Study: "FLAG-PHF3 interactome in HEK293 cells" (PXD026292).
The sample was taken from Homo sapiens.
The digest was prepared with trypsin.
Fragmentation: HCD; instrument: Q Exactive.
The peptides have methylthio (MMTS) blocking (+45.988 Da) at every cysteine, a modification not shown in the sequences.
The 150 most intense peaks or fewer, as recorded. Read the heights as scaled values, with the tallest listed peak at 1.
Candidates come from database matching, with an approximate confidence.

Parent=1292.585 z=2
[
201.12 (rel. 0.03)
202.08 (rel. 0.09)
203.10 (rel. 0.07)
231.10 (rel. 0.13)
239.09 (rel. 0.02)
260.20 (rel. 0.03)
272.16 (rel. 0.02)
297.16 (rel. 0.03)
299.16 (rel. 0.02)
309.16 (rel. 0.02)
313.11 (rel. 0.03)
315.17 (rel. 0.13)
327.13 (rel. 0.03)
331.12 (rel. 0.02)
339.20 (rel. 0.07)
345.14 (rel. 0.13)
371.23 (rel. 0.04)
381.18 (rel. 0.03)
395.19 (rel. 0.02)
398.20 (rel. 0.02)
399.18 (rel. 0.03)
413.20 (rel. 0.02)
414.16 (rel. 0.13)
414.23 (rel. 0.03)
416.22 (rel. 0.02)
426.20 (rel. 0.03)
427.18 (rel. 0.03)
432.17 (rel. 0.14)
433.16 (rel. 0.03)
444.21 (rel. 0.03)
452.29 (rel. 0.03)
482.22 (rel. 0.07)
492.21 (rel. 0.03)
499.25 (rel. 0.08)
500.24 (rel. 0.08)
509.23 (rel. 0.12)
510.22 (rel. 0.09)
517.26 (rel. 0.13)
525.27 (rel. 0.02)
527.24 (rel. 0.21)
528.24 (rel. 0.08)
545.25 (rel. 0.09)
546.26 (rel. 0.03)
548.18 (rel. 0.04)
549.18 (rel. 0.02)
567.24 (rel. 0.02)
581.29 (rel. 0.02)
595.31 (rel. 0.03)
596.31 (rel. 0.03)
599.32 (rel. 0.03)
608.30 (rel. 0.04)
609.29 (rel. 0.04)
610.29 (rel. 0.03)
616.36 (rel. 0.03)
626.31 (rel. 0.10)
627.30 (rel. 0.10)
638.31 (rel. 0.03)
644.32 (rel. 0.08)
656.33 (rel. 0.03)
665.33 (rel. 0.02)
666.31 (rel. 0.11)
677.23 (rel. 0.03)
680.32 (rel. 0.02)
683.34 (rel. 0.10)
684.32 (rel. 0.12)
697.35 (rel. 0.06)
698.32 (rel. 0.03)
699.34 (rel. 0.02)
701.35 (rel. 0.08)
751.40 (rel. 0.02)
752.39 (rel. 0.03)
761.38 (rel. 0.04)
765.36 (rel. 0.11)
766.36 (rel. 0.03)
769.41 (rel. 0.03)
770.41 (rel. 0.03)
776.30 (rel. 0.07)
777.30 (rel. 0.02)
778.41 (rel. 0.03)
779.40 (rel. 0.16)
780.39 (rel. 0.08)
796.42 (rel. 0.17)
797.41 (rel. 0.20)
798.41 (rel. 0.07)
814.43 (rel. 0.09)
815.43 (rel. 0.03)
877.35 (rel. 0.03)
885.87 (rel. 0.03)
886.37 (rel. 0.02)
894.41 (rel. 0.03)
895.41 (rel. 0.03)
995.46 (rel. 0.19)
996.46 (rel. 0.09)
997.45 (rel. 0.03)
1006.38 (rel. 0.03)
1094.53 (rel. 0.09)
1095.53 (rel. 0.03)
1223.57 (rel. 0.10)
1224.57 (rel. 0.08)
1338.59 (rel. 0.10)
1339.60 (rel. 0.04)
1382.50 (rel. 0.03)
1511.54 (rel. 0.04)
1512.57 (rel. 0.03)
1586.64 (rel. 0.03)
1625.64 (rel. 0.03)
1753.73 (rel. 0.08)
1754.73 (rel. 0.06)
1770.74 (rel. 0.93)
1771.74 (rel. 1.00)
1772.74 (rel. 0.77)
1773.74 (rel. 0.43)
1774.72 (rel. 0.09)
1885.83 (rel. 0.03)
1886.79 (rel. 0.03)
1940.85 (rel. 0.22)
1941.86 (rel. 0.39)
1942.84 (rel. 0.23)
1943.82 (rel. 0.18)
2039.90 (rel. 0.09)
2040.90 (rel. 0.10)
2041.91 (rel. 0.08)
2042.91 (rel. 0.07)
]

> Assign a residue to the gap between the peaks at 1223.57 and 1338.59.
The gap equals 115.02 and corresponds to aspartate (D), which has a residue mass of 115.03.

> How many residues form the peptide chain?
23 amino acid residues.

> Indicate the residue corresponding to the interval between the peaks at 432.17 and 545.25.
The gap comes to 113.08. The residue that fits is leucine or isoleucine (L/I), residue mass 113.08.

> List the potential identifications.
TENSLVGLPSCVDEVTECNLELK
Estimated confidence: secure, 99%

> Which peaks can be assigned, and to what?
260.20 (y2 +LK) | 616.36 (y5 +NLE) | 765.36 (y6 +C) | 894.41 (y7 +E) | 995.46 (y8 +T) | 1094.53 (y9 +V) | 1223.57 (y10 +E) | 1338.59 (y11 +D) | 1586.64 (y13 +CV) | 1770.74 (y15 +PS) | 885.87 (y15^2+) | 1940.85 (y17 +GL) | 2039.90 (y18 +V) | 231.10 (b2 +TE) | 345.14 (b3 +N) | 432.17 (b4 +S) | 545.25 (b5 +L) | 644.32 (b6 +V) | 701.35 (b7 +G) | 814.43 (b8 +L) | 371.23 (y3-H2O) | 1753.73 (y15-NH3) | 877.35 (y15-NH3^2+) | 327.13 (b3-H2O) | 414.16 (b4-H2O) | 527.24 (b5-H2O) | 626.31 (b6-H2O) | 627.30 (b6-NH3) | 683.34 (b7-H2O) | 684.32 (b7-NH3) | 796.42 (b8-H2O) | 797.41 (b8-NH3) | 203.10 (a2) | 517.26 (a5) | 201.12 (int(SL)) | 202.08 (int(NS)) | 297.16 (int(NSL-H2O)) | 313.11 (int(ENS-H2O)) | 315.17 (int(NSL)) | 331.12 (int(ENS)) | 414.23 (int(NSLV)) | 444.21 (int(ENSL)) | 548.18 (int(PSCVD)) | 677.23 (int(PSCVDE)) | 528.24 (b5-H2O 13C) | 546.26 (b5 13C) | 549.18 (int(PSCVD) 13C) | 766.36 (y6 13C) | 798.41 (b8-NH3 13C) | 815.43 (b8 13C) | 886.37 (y15^2+ 13C) | 895.41 (y7 13C) | 996.46 (y8 13C) | 1095.53 (y9 13C) | 1224.57 (y10 13C) | 1339.60 (y11 13C) | 1754.73 (y15-NH3 13C) | 1771.74 (y15 13C) | 1772.74 (y15 13C2) | 1773.74 (y15 13C3) | 1941.86 (y17 13C) | 2040.90 (y18 13C) | 2041.91 (y18 13C2) | 2042.91 (y18 13C3)